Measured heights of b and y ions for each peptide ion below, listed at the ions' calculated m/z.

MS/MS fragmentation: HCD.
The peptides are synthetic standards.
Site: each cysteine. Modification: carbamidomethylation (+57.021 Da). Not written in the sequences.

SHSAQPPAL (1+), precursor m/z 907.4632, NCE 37
203.139 5 y2+
225.098 90 b2+
300.192 56 y3+
312.130 39 b3+
383.167 15 b4+
397.245 100 y4+
511.226 10 b5+

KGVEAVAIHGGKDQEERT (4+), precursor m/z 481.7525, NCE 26
120.066 37 y1+
276.167 7 y2+
331.659 15 y5++
386.183 100 y10+++
405.209 10 y3+
421.567 16 b13+++
423.878 24 y11+++
447.557 33 y12+++
453.264 17 b9++
464.253 24 b14+++
480.579 8 y13+++
485.272 12 b5+
504.258 13 y14+++
510.241 95 y9++
534.252 20 y4+
547.273 18 y15+++
574.333 7 b12++
578.771 100 y10++
580.295 11 y16+++
584.340 14 b6+
599.303 65 y17+++
631.846 24 b13++
655.377 36 b7+
662.310 26 y5+
670.831 48 y12++
720.365 15 y13++
755.884 23 y14++
768.461 24 b8+
820.405 32 y15++

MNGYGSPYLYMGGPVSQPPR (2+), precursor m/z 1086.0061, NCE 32
175.119 23 y1+
246.091 13 b2+
303.112 28 b3+
369.224 100 y3+
780.436 16 y7+
837.458 25 y8+
894.479 82 y9+
1025.520 66 y10+
1188.583 96 y11+
1301.667 30 y12+
1464.730 9 y13+
1561.783 88 y14+
1705.837 21 y16+

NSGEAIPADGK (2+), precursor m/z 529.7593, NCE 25
147.113 11 y1+
202.082 30 b2+
204.134 7 y2+
259.104 12 b3+
388.146 14 b4+
459.183 14 b5+
472.738 5 y10++
487.251 100 y5+
572.267 21 b6+
600.335 26 y6+
671.372 38 y7+
800.415 12 y8+
857.436 46 y9+

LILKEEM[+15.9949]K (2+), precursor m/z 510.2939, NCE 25
147.113 8 y1+
227.175 63 b2+
294.148 23 y2+
340.259 8 b3+
340.668 2 y5++
397.210 69 y6++
423.191 5 y3+
437.241 1 b7++
453.752 32 y7++
468.354 2 b4+
552.233 20 y4+
597.397 4 b5+
680.328 32 y5+
726.440 19 b6+
793.412 100 y6+
873.475 7 b7+
906.496 5 y7+

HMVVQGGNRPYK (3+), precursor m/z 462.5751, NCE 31
147.113 27 y1+
234.125 7 b4++
269.107 93 b2+
282.169 1 y4++
298.155 12 b5++
310.176 5 y2+
326.665 7 b6++
339.190 2 y5++
367.701 7 y6++
368.175 83 b3+
396.212 13 y7++
407.229 14 y3+
460.241 23 y8++
467.243 86 b4+
490.248 21 b9++
509.775 27 y9++
538.775 6 b10++
559.309 33 y10++
563.330 6 y4+
595.302 5 b5+
620.306 21 b11++
624.830 38 y11++
652.324 2 b6+
677.373 12 y5+
709.345 2 b7+
734.394 20 y6+
791.416 100 y7+
823.388 1 b8+
919.474 27 y8+
1018.543 10 y9+
1117.611 1 y10+

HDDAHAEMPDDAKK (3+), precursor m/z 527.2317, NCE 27
147.113 18 y1+
253.093 3 b2+
275.208 4 y2+
288.612 53 b5++
324.130 29 b6++
337.179 11 y6++
346.245 17 y3+
368.120 14 b3+
388.652 100 b7++
402.700 5 y7++
439.157 11 b4+
454.172 43 b8++
461.272 7 y4+
502.740 7 y9++
560.212 8 b10++
571.269 4 y10++
576.216 12 b5+
606.788 20 y11++
617.725 42 b11++
647.253 3 b6+
653.244 24 b12++
664.301 7 y12++
673.352 54 y6+
717.291 13 b13++
721.814 19 y13++
776.296 10 b7+
804.392 21 y7+
907.336 12 b8+
933.435 17 y8+
1004.472 12 y9+
1234.443 2 b11+
1305.480 4 b12+

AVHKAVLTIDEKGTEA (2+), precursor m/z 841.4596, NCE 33
308.172 100 b3+
436.267 52 b4+
505.262 37 y5+
507.304 51 b5+
524.811 5 b10++
606.372 36 b6+
634.304 21 y6+
681.891 7 b13++
687.877 6 y13++
719.456 26 b7+
732.414 4 b14++
749.331 20 y7+
756.407 26 y14++
796.936 5 b15++
820.504 6 b8+
862.415 7 y8+
933.588 14 b9+
963.463 22 y9+
1048.615 9 b10+
1076.547 20 y10+
1175.615 15 y11+
1177.658 11 b11+
1246.652 31 y12+
1374.747 13 y13+

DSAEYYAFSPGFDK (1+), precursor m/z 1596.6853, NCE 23
466.230 1 y4+
563.282 100 y5+
566.209 3 b5+
650.314 59 y6+
729.273 5 b6+
797.383 26 y7+
800.310 9 b7+
868.420 25 y8+
947.378 13 b8+
1031.483 14 y9+
1034.410 21 b9+
1131.463 2 b10+
1194.547 11 y10+
1323.589 2 y11+
1335.553 4 b12+
1394.626 3 y12+
1450.580 3 b13+
1481.658 16 y13+

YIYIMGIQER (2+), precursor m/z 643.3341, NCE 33
175.119 9 y1+
277.155 67 b2+
304.162 3 y2+
367.187 2 y6++
423.729 1 y7++
432.220 7 y3+
440.218 29 b3+
505.260 1 y8++
545.304 5 y4+
553.302 3 b4+
602.326 55 y5+
733.366 84 y6+
741.364 1 b6+
846.450 42 y7+
1009.514 100 y8+
1122.598 3 y9+

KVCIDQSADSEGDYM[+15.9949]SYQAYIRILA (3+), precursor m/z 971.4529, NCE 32
203.139 16 y2+
228.171 13 b2+
316.223 6 y3+
388.201 14 b3+
472.324 100 y4+
501.285 33 b4+
552.753 8 b10++
585.408 63 y5+
616.312 37 b5+
703.299 14 b13++
744.371 24 b6+
748.472 79 y6+
784.830 15 b14++
819.509 100 y7+
831.403 26 b7+
902.440 30 b8+
947.567 71 y8+
1017.467 35 b9+
1104.499 15 b10+
1110.631 29 y9+
1197.663 54 y10+
1233.542 23 b11+
1290.563 6 b12+
1344.698 9 y11+
1405.590 21 b13+